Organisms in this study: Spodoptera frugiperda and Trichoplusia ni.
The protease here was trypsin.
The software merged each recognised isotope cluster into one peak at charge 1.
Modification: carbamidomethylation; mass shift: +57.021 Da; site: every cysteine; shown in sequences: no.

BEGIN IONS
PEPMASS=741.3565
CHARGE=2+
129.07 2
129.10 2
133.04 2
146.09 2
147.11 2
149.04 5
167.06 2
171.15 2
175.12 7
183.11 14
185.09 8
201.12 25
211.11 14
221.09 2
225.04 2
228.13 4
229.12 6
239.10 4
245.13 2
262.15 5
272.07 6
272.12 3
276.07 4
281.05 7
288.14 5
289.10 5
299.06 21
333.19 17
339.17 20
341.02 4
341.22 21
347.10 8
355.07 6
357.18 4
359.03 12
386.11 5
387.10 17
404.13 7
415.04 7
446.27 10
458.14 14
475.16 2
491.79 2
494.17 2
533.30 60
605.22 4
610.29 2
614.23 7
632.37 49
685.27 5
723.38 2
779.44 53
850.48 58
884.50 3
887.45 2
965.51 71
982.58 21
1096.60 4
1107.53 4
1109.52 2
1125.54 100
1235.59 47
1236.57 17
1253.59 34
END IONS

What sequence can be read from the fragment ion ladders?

The neutral mass calculated from the precursor m/z 741.3565 and charge 2+ is 1480.698 Da.

In the y series, reading runs from the C-terminus and begins at water plus a proton (19.018):
y1 175.12: +156.10 = R
y2 262.15: +87.03 = S
y3 333.19: +71.04 = A
y4 446.27: +113.08 = L/I
y5 533.30: +87.03 = S
y6 632.37: +99.07 = V
y7 779.44: +147.07 = F
y8 850.48: +71.04 = A
y9 965.51: +115.03 = D
y10 1125.54: +160.03 = C(+57.02)
y11 1253.59: +128.05 = Q
Last y ion to whole peptide (MH+): 228.12 = perhaps D + L/I, or E + V (order unknown)

b ladder from the N-terminus, baseline proton = 1.007:
b2 229.12: +228.11 = perhaps D + L/I, or E + V, or M + P (order unknown)
b3 357.18: +128.06 = Q

That gives [228.11 Da]QCDAFVSLASR; these steps do not settle the rest. Any L could be I.

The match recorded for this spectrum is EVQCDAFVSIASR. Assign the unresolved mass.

EV accounts for the 228.11 gap (calc. 228.111).
The whole peptide comes to 1480.698 Da, against 1480.698 measured.

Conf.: 0.99
Ion assignments:
y1+: 175.12
y2+: 262.15
y3+: 333.19
y4+: 446.27
y5+: 533.30
y6+: 632.37
y7+: 779.44
y8+: 850.48
y9+: 965.51
y10+: 1125.54
y11+: 1253.59
b2+: 229.12
b3+: 357.18
y10-H2O+: 1107.53
y11-H2O+: 1235.59
y11-NH3+: 1236.57
b2-H2O+: 211.11
b3-H2O+: 339.17
b5-H2O+: 614.23
b6-H2O+: 685.27
a2+: 201.12
internal VQ: 228.13
internal CD: 276.07
internal QC: 289.10
internal CDA: 347.10
internal QCD: 404.13
internal QCDA: 475.16
internal CDAF: 494.17
C(cam) immonium: 133.04